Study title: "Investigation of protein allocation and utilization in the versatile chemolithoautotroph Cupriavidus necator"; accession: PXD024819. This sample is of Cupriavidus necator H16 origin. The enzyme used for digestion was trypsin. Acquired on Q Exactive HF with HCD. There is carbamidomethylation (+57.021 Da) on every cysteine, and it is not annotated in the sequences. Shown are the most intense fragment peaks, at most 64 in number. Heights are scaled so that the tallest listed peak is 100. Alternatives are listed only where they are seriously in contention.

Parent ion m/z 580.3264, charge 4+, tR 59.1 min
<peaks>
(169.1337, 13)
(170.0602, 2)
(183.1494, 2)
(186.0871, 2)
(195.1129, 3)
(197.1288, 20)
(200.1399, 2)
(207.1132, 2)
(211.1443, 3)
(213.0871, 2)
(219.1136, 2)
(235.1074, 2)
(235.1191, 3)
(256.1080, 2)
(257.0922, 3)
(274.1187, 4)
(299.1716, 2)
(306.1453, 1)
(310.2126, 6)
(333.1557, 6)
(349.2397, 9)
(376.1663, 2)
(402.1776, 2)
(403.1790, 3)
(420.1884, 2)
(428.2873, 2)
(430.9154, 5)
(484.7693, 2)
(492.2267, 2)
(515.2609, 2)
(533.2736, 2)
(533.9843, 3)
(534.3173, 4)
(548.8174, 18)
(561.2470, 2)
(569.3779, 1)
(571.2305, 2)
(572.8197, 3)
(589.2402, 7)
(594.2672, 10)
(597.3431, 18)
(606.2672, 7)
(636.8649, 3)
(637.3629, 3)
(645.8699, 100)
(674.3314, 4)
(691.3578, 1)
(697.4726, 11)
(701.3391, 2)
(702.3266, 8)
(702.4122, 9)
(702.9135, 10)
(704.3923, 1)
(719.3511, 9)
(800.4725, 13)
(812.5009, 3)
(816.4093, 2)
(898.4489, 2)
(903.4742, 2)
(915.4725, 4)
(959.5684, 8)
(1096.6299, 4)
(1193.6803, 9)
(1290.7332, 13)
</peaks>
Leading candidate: WSFANLPVIPPHFDLRPIAK, high
PTMs: none
Monoisotopic mass: 2317.2735 Da
Error: +1.3 ppm
Matched intensity: 93%
Bond coverage: 13 of 19
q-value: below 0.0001
Source protein: DNA topoisomerase (topB, Q0K5G1)
Residues: 61-80
Species: Cupriavidus necator
Measured neutral mass: 2317.276 Da
Stretches of unproven order: W1-S2, F3-A4, L15-R16, P17-K20
Annotated peaks:
ion	m/z
y4	428.2873
y6	697.4726
y6^2+	349.2397
y7	812.5009
y8	959.5684
y9	1096.6299
y9^2+	548.8174
y10	1193.6803
y10^2+	597.3431
y11	1290.7332
y11^2+	645.8699
y11^3+	430.9154
y12^2+	702.4122
y14^2+	800.4725
y14^3+	533.9843
b2	274.1187
b4	492.2267
b5	606.2672
b6	719.3511
b7	816.4093
b8	915.4725
y2-H2O	200.1399
y11-H2O^2+	636.8649
y11-NH3^2+	637.3629
b2-H2O	256.1080
b3-H2O	403.1790
b5-NH3	589.2402
b6-H2O	701.3391
b6-NH3	702.3266
b8-NH3	898.4489
a6	691.3578
int PV-CO	169.1337
int LP-CO	183.1494
int AN	186.0871
int PP	195.1129
int PV	197.1288
int SF-CO	207.1132
int LP	211.1443
int FA	219.1136
int SF	235.1074
int PH	235.1191
int ANL	299.1716
int SFA	306.1453
int LPV	310.2126
int FAN	333.1557
int SFAN	420.1884
int PPHFD	594.2672
y14^3+ isotope	534.3173
y12^2+ isotope	702.9135